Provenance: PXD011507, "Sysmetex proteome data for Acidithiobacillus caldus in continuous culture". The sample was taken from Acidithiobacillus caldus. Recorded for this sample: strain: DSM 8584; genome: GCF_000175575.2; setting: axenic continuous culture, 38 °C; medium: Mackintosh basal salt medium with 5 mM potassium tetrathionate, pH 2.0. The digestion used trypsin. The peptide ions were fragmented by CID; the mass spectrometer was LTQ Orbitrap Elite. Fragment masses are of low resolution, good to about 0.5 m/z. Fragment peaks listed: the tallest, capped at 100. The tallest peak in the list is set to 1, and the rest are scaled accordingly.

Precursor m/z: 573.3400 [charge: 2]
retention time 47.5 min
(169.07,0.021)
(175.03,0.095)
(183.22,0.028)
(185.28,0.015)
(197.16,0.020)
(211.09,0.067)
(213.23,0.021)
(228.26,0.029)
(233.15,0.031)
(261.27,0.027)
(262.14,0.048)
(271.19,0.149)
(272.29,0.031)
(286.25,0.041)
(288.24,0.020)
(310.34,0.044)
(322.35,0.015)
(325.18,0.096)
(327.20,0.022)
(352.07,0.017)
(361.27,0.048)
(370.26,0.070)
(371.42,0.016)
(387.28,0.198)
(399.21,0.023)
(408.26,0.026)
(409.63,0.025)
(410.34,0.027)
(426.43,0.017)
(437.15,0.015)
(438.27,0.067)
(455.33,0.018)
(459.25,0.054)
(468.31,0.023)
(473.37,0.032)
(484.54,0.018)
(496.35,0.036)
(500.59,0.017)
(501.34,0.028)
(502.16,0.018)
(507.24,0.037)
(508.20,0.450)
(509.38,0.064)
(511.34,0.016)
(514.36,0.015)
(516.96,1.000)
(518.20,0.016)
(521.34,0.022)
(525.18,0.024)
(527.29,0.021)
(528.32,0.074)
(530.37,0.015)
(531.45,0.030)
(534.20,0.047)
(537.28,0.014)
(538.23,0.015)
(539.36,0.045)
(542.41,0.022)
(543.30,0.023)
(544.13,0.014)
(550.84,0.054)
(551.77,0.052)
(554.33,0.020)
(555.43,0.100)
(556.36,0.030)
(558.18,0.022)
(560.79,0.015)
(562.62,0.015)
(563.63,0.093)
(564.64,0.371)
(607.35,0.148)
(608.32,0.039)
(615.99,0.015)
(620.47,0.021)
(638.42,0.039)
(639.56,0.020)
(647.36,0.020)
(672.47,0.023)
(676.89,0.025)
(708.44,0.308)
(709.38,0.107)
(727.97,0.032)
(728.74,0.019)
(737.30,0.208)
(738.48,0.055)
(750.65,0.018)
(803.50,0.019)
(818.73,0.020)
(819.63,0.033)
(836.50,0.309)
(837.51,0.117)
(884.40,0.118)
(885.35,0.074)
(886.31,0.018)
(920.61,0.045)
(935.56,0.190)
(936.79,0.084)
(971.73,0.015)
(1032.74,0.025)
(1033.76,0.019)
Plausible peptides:
  LPVQTVFVSR (confidence 99%)
Mods: none; Molecular formula: C53H88N14O14; Monoisotopic mass: 1144.6604 Da; Error: +4.4 ppm; Intensity explained: 59%; Cleavages seen: 9 of 9; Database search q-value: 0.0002; Protein: Large ribosomal subunit protein uL16 (rplP, A0A1E7YQN8); Order taken from the database: none
Peak annotations:
516.96: y9^2
508.20: y4
564.64: precursor-H2O^2
836.50: y7
708.44: y6
935.56: y8
607.35: y5
884.40: b8
837.51: y7 M+1
709.38: y6 M+1
175.03: y1
885.35: b8 M+1
211.09: b2
438.27: b4
509.38: y4 M+1
361.27: y3
262.14: y2
539.36: b5
310.34: b3
638.42: b6
608.32: y5 M+1
183.22: a2
468.31: y8^2
521.34: b5-H2O
639.56: b6 M+1